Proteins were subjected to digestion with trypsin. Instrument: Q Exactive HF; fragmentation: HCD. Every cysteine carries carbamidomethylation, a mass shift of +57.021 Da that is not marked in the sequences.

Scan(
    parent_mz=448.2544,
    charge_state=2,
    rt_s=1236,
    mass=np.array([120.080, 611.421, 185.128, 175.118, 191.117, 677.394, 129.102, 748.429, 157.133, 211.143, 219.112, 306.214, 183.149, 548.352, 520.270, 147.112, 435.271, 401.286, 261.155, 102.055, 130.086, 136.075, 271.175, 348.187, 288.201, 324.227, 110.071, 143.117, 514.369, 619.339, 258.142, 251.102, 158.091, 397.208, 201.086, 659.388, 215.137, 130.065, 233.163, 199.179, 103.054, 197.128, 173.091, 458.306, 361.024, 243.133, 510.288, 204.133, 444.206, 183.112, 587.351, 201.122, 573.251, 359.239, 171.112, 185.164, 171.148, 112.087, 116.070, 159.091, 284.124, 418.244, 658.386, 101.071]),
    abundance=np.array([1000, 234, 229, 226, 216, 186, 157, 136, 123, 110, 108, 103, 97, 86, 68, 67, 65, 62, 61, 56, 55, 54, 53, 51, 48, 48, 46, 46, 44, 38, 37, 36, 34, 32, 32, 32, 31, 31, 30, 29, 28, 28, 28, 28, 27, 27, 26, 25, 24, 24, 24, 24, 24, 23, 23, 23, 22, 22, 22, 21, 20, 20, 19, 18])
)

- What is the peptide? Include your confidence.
  FAELFLR (99%)

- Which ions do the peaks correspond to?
  - y1, 175.12
- y2, 288.20
- y3, 435.27
- y4, 548.35
- y5, 677.39
- y6, 748.43
- b2, 219.11
- y1-NH3, 158.09
- y2-NH3, 271.18
- y3-NH3, 418.24
- y5-H2O, 659.39
- a2, 191.12
- AE-CO internal, 173.09
- AE internal, 201.09
- EL-CO internal, 215.14
- EL internal, 243.13
- immonium E, 102.06
- immonium R-NH3, 112.09
- immonium F, 120.08